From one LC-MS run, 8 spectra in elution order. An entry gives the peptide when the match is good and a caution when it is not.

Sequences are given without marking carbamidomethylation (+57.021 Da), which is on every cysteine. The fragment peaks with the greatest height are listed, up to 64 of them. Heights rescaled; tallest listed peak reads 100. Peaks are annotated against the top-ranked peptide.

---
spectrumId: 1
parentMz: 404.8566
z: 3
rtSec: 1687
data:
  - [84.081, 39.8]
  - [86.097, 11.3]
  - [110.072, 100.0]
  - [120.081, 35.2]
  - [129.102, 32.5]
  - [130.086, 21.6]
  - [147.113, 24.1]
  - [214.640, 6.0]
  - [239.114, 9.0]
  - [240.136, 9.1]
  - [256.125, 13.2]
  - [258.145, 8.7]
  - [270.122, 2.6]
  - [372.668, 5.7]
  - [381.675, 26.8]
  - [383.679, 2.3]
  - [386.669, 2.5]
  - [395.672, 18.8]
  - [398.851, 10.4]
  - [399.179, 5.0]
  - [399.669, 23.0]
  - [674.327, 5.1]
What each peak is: y1 (147.113); y6 (674.327); b2 (239.114); b4++ (270.122); b7++ (395.672); y1-H2O (129.102); y1-NH3 (130.086); y2-H2O (258.145); b7-H2O++ (386.669); precursor-H2O+++ (398.851); precursor-NH3+++ (399.179); imm. K-NH3 (84.081); imm. H (110.072); imm. F (120.081)
Hits:
- HTYHGGHFEK, probability 0.90
PTMs: none
Molecular formula: C55H73N17O15
Matched intensity: 76%
Bond coverage: 4 of 9
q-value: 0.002
Precursor neutral mass: 1211.548 Da
Order not fixed by the main ion series: H1-T2, Y3-H4, G5-H7, F8-E9

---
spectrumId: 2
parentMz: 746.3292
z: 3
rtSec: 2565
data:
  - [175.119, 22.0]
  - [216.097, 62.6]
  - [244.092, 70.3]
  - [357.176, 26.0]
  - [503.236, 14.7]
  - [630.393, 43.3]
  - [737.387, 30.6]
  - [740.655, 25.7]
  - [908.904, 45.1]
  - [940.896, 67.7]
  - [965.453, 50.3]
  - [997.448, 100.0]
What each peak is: y1 (175.119); y8++ (503.236); y15++ (940.896); y16++ (997.448); b2 (244.092); b3 (357.176); y15-CH4SO++ (908.904); y16-CH4SO++ (965.453); a2 (216.097); precursor-NH3+++ (740.655)
Hits:
- NELNDERVM(+15.99)DSNDQEKER, probability 0.60
Precursor neutral mass: 2235.966 Da

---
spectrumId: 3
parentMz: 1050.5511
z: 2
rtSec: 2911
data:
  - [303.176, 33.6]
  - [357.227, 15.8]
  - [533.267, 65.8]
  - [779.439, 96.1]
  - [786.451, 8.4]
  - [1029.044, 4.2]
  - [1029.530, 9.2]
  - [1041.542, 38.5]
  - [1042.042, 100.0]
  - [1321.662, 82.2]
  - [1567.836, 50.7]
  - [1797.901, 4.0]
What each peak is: y2 (303.176); y4 (533.267); y11 (1321.662); b3 (357.227); b7 (779.439); b14 (1567.836); b16 (1797.901); precursor-H2O++ (1041.542); precursor-NH3++ (1042.042)
Hits:
- SLRPLPDKHHGLTDTEQR, probability 0.60
Precursor neutral mass: 2099.088 Da

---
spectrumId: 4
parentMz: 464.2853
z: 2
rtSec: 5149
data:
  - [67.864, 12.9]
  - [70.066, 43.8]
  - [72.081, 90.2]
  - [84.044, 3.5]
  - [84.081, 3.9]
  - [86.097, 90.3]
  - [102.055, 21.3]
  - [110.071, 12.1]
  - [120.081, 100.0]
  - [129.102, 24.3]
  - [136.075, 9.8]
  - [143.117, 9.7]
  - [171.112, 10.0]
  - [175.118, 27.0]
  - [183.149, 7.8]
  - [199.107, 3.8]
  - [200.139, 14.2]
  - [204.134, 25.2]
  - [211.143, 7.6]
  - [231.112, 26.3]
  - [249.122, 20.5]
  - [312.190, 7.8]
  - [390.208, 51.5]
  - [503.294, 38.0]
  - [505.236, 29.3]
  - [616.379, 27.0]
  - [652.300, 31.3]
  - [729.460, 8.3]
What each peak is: y1 (175.118); y6 (616.379); y7 (729.460); b2 (199.107); b3 (312.190); a2 (171.112); internal PL-CO (183.149); internal PL (211.143); imm. P (70.066); imm. V (72.081); imm. L/I (86.097)
Hits:
- TPLASVLAR, probability 0.60
Precursor neutral mass: 926.556 Da

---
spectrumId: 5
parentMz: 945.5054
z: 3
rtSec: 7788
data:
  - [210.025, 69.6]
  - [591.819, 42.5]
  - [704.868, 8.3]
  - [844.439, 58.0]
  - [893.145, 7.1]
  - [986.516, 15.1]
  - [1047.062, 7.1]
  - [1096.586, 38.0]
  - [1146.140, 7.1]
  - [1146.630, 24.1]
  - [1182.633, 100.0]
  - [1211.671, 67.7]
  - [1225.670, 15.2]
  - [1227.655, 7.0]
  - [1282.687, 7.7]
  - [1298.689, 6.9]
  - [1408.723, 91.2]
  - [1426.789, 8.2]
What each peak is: y8 (844.439); y10 (986.516); y12 (1182.633); y12++ (591.819); y14 (1408.723); y14++ (704.868); y20++ (1047.062); y21++ (1096.586); y22++ (1146.140); b12 (1227.655); b13 (1298.689); b14 (1426.789)
Hits:
- SALNSAVVEKVEAKPEPVAAPVVEDASK, probability 0.90
PTMs: none
Molecular formula: C124H208N32O43
Matched intensity: 67%
Bond coverage: 9 of 27
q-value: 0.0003
Precursor neutral mass: 2833.494 Da
Order not fixed by the main ion series: S1-A6, E9-E12, P15-E16, P17-V18, P21-K28

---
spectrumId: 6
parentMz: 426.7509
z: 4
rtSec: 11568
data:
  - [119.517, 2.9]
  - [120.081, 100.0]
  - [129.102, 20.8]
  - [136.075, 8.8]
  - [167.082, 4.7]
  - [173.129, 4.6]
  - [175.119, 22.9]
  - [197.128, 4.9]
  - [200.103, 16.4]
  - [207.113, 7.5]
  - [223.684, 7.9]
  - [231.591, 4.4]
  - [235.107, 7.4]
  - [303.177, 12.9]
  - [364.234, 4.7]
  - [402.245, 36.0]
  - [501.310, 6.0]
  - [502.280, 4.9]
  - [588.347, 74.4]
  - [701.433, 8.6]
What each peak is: y1 (175.119); y2 (303.177); y3 (402.245); y4 (501.310); y5 (588.347); y6 (701.433); b10++ (502.280); internal AQ (200.103); imm. F (120.081)
Hits:
- SKFGLSAAQLLSVVQR, probability 0.45
- SKFGLSAAQLISVVQR, probability 0.45
These differ only by I and L, which have the same mass.
Precursor neutral mass: 1702.974 Da

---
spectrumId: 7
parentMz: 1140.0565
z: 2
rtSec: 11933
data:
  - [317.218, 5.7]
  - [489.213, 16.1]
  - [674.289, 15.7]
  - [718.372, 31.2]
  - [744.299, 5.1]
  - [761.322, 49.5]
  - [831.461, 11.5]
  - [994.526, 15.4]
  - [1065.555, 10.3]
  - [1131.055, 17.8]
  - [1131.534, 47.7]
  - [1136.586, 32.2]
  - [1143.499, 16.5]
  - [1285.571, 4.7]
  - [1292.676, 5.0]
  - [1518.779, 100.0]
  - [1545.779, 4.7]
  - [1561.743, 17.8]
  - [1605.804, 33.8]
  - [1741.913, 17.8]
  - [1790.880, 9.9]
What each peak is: y3 (317.218); y7 (718.372); y8 (831.461); y9 (994.526); y10 (1065.555); y11 (1136.586); y13 (1292.676); y15 (1518.779); y16 (1605.804); y18 (1790.880); b5 (489.213); b7 (674.289); b8 (761.322); b12 (1143.499); b14 (1285.571); b16 (1561.743); b8-NH3 (744.299); precursor-H2O++ (1131.055); precursor-NH3++ (1131.534)
Hits:
- GDKGMNASPEGVAAYLSENAGKL, probability 0.90
PTMs: none
Molecular formula: C96H155N27O35S
Matched intensity: 95%
Bond coverage: 10 of 22
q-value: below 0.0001
Precursor neutral mass: 2278.098 Da
Order not fixed by the main ion series: G1-M5, N6-A7, P9-E10, G11-V12, S17-A20, G21-L23

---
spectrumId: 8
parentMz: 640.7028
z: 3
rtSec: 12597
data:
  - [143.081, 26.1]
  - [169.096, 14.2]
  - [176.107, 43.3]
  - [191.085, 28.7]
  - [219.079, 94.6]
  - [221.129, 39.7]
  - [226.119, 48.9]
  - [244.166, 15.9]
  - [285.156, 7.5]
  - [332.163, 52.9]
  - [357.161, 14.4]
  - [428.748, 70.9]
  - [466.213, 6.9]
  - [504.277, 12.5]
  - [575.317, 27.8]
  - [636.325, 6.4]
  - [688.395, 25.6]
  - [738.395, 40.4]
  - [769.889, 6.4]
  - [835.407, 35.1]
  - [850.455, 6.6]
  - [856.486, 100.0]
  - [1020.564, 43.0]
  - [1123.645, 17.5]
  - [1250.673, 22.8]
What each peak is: y5 (504.277); y6 (575.317); y7 (688.395); y9 (856.486); y9++ (428.748); y12 (1123.645); b3 (285.156)
Hits:
- GLNLASQLPGLPALAAASQK, probability 0.90
PTMs: none
Molecular formula: C85H146N24O26
Matched intensity: 32%
Bond coverage: 6 of 19
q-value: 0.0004
Precursor neutral mass: 1919.087 Da
Order not fixed by the main ion series: G1-N3, L4-L8, P9-L11, P12-A13, A16-K20

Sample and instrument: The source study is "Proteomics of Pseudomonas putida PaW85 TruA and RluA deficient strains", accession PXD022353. The sample originates from Pseudomonas putida KT2440. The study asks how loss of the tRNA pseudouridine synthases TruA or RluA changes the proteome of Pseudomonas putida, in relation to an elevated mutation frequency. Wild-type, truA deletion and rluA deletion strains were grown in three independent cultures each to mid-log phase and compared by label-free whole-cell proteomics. The sample: strain: PaW85 (KT2440 isogenic); material: whole cells; genotype: rluA deletion; medium: M9 glucose + casamino acids; time: mid-log phase. The protease used was trypsin. Instrument: LTQ Orbitrap XL.